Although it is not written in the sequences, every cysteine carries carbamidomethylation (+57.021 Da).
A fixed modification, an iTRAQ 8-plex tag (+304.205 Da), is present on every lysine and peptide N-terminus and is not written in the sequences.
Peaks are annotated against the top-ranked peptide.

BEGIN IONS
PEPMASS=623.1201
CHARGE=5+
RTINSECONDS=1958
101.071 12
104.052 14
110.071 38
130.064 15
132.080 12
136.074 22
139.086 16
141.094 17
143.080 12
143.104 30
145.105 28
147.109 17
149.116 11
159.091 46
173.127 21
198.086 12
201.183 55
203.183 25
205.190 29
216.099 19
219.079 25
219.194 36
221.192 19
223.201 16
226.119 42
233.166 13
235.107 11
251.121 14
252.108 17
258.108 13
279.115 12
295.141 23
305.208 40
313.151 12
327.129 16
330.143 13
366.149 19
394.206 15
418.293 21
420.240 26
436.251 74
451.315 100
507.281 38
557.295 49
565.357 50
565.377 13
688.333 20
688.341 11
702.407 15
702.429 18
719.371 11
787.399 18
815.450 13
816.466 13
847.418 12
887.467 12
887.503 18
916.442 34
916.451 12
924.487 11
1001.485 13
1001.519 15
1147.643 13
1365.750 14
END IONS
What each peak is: Imm-Q at 101.071, Imm-M at 104.052, Imm-H at 110.071, internal PQS-H2O at 295.141, tag ion at 305.208, internal PQS at 313.151, internal SMF at 366.149, b1 at 436.251, y1 at 451.315, b2 at 507.281, y2 at 565.357, y3 at 702.429, b4 at 719.371, y4 at 816.466, b5 at 847.418, y5 at 887.503, b6-H2O at 916.451, y7 at 1147.643, y9 at 1365.750
Proposed sequence: MADPQSIQESQNLSMFLANHNK (secure)
Mass error: -3.1 ppm
Share of listed intensity explained: 37%
Bonds covered: 11 of 21
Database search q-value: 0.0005
From protein: Cytoplasmic FMR1-interacting protein (CYFIP1, M3WIC1)
Protein positions: 198-219
Protein's organism: Felis catus
Measured neutral mass: 3110.564 Da
Order taken from the database: D3-P4, S6-L13, S14-M15, F16-L17

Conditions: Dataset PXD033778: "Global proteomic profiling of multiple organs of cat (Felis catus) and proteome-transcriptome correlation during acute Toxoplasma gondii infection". Species: Felis catus. Recorded for this sample: time: 7 days post-infection. Cleaved with trypsin. The mass spectrometer was TripleTOF 5600.